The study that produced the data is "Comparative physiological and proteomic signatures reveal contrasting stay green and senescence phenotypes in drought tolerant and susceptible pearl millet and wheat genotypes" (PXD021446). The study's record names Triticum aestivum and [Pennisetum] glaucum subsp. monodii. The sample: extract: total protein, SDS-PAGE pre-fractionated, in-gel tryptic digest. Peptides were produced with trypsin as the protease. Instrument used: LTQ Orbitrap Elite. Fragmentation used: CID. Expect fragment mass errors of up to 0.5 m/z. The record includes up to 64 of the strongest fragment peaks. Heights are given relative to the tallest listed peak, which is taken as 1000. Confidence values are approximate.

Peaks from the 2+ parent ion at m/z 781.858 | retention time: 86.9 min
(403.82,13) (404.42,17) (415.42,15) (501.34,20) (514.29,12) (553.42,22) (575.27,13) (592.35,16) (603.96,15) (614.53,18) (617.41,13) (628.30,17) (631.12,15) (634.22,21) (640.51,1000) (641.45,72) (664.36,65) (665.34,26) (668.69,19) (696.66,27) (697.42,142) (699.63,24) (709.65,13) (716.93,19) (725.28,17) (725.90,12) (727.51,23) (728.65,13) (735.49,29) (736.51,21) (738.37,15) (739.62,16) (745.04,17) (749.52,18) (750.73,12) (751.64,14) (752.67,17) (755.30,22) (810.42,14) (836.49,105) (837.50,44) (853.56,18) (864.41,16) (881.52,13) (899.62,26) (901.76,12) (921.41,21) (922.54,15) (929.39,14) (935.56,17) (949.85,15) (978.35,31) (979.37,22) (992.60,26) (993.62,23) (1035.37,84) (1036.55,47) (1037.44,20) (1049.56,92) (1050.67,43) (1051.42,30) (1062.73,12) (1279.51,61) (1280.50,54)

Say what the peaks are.
634.22 is y6; 640.51 is y13(2+); 921.41 is y9; 922.54 is y9 13C; 978.35 is y10; 979.37 is y10 13C; 1035.37 is y11; 1036.55 is y11 13C; 1279.51 is y13; 1280.50 is y13 13C

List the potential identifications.
GLLPFGGGDDDDTGAR
Probability correct: 0.99
Lower-ranked matches: none

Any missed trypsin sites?
No missed cleavages.